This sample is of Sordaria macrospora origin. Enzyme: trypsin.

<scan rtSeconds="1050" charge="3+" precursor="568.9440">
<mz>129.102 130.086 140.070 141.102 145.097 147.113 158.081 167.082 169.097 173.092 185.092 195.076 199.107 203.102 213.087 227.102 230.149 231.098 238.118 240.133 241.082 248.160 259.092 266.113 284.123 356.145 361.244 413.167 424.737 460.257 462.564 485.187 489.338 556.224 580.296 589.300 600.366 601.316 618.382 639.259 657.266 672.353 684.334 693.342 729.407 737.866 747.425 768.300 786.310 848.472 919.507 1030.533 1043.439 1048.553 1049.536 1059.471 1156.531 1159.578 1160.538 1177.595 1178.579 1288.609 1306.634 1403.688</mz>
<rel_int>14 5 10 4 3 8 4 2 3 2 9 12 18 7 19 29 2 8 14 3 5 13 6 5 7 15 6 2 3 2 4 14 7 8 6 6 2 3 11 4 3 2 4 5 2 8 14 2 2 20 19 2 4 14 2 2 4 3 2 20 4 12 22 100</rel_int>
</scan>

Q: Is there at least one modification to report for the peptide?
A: Modifications to report: none.

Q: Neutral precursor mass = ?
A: That works out to 1703.810 Da: (m/z − 1.00728) × 3.

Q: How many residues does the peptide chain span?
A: Residue count: 15.

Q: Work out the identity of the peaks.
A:
- y1-H2O, 129.10
- y1-NH3, 130.09
- internal-AP-CO, 141.10
- internal-TA-CO, 145.10
- y1, 147.11
- internal-AP, 169.10
- internal-TA, 173.09
- internal-PE-CO, 199.11
- a2, 203.10
- b2-H2O, 213.09
- internal-PE, 227.10
- y2-H2O, 230.15
- b2, 231.10
- internal-EE-H2O, 241.08
- y2, 248.16
- internal-EE, 259.09
- b3-H2O, 284.12
- internal-PEE, 356.15
- y3, 361.24
- y7 2+, 424.74
- y8 2+, 460.26
- internal-PEEE, 485.19
- y4, 489.34
- internal-PEEEA, 556.22
- y10-H2O 2+, 580.30
- y10 2+, 589.30
- y5-H2O, 600.37
- y5, 618.38
- b6-H2O, 639.26
- b6, 657.27
- y12-H2O 2+, 693.34
- y6-H2O, 729.41
- y13 2+, 737.87
- y6, 747.43
- b7-H2O, 768.30
- b7, 786.31
- y7, 848.47
- y8, 919.51
- y9-H2O, 1030.53
- y9, 1048.55
- y10-H2O, 1159.58
- y10, 1177.60
- y11, 1306.63
- y12, 1403.69

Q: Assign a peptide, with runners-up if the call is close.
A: ETAPEEEATEEKITK [very high]

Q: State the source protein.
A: AMP-activated protein kinase glycogen-binding domain-containing protein (SMACR_07073, A0A8S8ZLW7), residues 501 to 515.